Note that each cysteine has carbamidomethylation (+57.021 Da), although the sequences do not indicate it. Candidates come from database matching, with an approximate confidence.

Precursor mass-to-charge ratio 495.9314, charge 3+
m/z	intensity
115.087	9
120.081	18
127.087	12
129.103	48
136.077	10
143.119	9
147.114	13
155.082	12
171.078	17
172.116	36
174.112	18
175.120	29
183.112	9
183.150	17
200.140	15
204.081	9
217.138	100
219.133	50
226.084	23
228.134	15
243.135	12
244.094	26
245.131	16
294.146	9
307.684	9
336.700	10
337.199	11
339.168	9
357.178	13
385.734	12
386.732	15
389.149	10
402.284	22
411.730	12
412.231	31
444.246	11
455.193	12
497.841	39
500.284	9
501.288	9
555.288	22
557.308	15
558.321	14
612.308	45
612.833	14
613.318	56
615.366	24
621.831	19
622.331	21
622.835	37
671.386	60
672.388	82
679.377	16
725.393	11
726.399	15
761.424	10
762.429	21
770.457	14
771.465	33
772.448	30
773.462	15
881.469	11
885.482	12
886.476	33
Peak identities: 175.120 -> y1+, 402.284 -> y3+, 307.684 -> y5++, 671.386 -> y6+, 770.457 -> y7+, 385.734 -> y7++, 885.482 -> y8+, 245.131 -> b2+, 500.284 -> y4-NH3+, 217.138 -> a2+, 339.168 -> int(IEN-H2O), 357.178 -> int(IEN)
Best candidate: MIENLDVGPDKVR (0.99)
PTMs: none
Chemical formula: C63H108N18O21S
Mass error: +4.5 ppm
Matched intensity: 22%
Protein match: Collagen alpha-3(VI) chain isoform X2 (COL6A3, A0A6J0UD58)
Organism: Pogona vitticeps
Precursor neutral mass: 1484.772 Da
Order not fixed by the main ion series: M1-I2, E3-L5, P9-D10, K11-V12

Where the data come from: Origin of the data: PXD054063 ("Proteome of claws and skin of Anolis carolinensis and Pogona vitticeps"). Organisms in this study: Anolis carolinensis and Pogona vitticeps. The sample: material: back skin. The peptides come from proteins digested with trypsin. How were the spectra acquired? On Orbitrap Exploris 480, using HCD.